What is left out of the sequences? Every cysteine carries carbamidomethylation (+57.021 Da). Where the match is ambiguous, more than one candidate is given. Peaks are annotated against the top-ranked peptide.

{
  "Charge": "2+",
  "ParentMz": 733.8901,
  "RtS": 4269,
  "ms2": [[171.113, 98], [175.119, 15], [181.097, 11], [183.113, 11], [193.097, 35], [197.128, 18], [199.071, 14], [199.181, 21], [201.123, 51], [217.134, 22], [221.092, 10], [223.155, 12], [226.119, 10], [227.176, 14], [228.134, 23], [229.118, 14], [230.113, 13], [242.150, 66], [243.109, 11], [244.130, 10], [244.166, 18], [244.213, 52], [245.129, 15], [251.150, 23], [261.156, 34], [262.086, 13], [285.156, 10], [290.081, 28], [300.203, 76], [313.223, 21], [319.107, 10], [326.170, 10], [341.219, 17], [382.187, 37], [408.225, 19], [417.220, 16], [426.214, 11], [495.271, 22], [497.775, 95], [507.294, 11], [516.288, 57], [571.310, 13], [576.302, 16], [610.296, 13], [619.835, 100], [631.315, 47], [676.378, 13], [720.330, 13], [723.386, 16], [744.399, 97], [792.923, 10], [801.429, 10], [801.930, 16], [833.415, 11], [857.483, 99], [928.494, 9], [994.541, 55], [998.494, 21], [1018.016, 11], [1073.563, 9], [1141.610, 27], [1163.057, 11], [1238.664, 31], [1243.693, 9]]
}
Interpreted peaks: 175.119 y1 +R, 417.220 y4 +GGQ, 516.288 y5 +V, 631.315 y6 +D, 744.399 y7 +I, 857.483 y8 +L, 994.541 y9 +H, 497.775 y9++, 1141.610 y10 +F, 571.310 y10++, 1238.664 y11 +P, 619.835 y11++, 676.378 y12++ +I, 229.118 b2 +DI, 326.170 b3 +P, 610.296 b5 +FH, 723.386 b6 +L, 201.123 a2, 199.181 LI-CO internal, 217.134 PF-CO internal, 223.155 HL-CO internal, 227.176 LI internal, 243.109 GGQ internal, 245.129 PF internal, 251.150 HL internal, 382.187 PFH internal, 495.271 IPFH internal
Best candidate: DIPFHLIDVGGQR
Probability correct: 99%
Modified residues: none
Molecular formula: C66H103N19O19
Theoretical neutral mass: 1465.7678 Da
Explained intensity: 55%
Backbone bonds with an ion: 10 of 12
Protein's organism: Entamoeba histolytica
Residues whose order the peaks leave open: G10-Q12

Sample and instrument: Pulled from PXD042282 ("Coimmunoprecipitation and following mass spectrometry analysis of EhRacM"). The origin of the sample is Entamoeba histolytica HM-1:IMSS. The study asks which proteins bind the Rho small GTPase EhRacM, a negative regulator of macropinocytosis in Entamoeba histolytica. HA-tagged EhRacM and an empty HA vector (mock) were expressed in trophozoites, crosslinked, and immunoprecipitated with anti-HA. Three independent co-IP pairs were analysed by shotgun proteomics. The sample: strain: HM-1:IMSS; material: trophozoites; genotype: HA-EhRacM overexpression; treatment: DSP crosslinking; medium: BIS medium; extract: anti-HA co-immunoprecipitation eluate. Digest: trypsin. The measurements were made on Orbitrap Fusion Lumos.